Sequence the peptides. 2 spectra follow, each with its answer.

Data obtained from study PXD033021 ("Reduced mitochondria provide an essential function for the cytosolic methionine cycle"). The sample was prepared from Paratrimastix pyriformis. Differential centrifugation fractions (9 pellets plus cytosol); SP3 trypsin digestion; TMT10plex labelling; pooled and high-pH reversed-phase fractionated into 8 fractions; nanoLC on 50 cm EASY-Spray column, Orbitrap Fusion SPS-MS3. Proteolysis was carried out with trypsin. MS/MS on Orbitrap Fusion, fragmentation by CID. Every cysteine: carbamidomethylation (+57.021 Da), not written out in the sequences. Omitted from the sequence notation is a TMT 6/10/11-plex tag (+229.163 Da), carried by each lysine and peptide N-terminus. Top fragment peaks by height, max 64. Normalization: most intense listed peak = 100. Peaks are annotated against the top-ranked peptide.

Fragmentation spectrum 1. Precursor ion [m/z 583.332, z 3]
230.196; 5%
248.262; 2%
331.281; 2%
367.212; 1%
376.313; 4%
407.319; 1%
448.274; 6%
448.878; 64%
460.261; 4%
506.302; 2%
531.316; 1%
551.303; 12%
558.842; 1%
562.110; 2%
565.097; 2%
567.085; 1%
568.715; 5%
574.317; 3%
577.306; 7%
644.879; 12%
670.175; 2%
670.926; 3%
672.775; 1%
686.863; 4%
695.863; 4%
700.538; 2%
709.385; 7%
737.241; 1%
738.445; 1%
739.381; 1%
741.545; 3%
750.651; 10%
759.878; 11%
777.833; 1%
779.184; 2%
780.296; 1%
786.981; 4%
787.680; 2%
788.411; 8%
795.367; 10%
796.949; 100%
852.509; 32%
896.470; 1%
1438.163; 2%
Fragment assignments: 460.26: b2; 506.30: y4++; 574.32: b4; 577.31: precursor-H2O+++; 644.88: y7++; 686.86: b8++; 709.39: y8++
Sequence: TEGGYDYKK
Match probability: 90%
Molecular formula: C71[13C]12H129N14[15N]3O23
Explained intensity: 11%
Precursor neutral mass: 1746.974 Da
Residues whose order the peaks leave open: D6-K8

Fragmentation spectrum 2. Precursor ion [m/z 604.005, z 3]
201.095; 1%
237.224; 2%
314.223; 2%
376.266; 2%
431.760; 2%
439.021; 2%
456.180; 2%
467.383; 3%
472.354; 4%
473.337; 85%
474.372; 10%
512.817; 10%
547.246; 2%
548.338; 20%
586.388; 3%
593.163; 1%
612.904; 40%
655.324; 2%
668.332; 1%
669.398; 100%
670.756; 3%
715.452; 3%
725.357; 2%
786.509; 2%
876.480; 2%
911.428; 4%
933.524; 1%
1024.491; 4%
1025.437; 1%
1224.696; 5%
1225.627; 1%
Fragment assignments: 376.27: y1; 473.34: y2; 715.45: y4; 725.36: b4; 786.51: y5; 911.43: b5; 1024.49: b6
Sequence: NMSYWLAEIPK
Match probability: 99%
Molecular formula: C79[13C]8H134N16[15N]2O21S
Explained intensity: 31%
Precursor neutral mass: 1808.993 Da
Residues whose order the peaks leave open: N1-Y4, E8-I9